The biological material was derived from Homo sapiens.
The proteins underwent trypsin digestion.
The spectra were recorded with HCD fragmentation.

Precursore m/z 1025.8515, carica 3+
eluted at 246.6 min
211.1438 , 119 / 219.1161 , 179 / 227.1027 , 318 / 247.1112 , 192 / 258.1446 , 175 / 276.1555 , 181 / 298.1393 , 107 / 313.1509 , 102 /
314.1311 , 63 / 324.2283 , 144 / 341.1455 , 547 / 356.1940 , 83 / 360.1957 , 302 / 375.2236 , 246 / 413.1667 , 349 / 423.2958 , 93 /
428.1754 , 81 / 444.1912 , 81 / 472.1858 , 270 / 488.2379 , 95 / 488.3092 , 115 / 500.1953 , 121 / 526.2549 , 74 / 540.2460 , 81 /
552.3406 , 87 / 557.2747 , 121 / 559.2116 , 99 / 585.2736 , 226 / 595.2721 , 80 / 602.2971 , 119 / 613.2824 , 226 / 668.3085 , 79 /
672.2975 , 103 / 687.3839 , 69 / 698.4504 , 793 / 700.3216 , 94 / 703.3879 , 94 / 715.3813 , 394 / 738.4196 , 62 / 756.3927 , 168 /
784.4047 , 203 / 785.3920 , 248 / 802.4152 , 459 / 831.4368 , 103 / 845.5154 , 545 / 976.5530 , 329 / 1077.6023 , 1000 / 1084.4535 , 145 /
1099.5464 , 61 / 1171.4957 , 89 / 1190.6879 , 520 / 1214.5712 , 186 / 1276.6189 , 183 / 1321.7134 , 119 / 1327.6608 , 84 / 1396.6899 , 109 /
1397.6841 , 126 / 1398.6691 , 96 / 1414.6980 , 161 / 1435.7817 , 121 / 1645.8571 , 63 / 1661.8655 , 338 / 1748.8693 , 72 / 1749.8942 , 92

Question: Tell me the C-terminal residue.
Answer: K, lysine.

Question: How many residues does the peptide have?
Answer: Its length is 27 residues.

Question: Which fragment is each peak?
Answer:
* 276.16 = y2
* 375.22 = y3
* 488.31 = y4
* 698.45 = y6
* 845.52 = y7
* 976.55 = y8
* 1077.60 = y9
* 1190.69 = y10
* 1321.71 = y11
* 1435.78 = y12
* 1661.87 = y14
* 831.44 = y14++
* 247.11 = b2
* 360.20 = b3
* 602.30 = b5
* 715.38 = b6
* 802.42 = b7
* 1099.55 = b10
* 1214.57 = b11
* 1327.66 = b12
* 1414.70 = b13
* 258.14 = y2-H2O
* 585.27 = b5-NH3
* 738.42 = b7-CH4SO
* 784.40 = b7-H2O
* 785.39 = b7-NH3
* 1396.69 = b13-H2O
* 219.12 = a2
* 687.38 = a6
* 211.14 = internal PL
* 227.10 = internal PE
* 298.14 = internal PEA
* 324.23 = internal PLL
* 341.15 = internal PEN
* 356.19 = internal LQN
* 413.17 = internal PEAD
* 423.30 = internal PLLV
* 428.18 = internal SPEN
* 472.19 = internal PENM
* 526.25 = internal PEADL
* 552.34 = internal PLLVE
* 613.28 = internal PEADLS
* 1397.68 = b13-H2O isotope

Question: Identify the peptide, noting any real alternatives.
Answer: M(ox)VLQNLSPEADLSPENMITMFPLLVEK, 0.99

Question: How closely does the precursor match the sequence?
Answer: Computed m/z 1025.8532, giving -1.7 ppm error.

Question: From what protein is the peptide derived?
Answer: Probable ATP-dependent RNA helicase DDX60 (DDX60, Q8IY21), residues 1094 to 1120.

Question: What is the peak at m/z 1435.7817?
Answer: The peak at m/z 1435.7817 comes from y12, that is, the last 12 residues (NMITMFPLLVEK), charge 1+.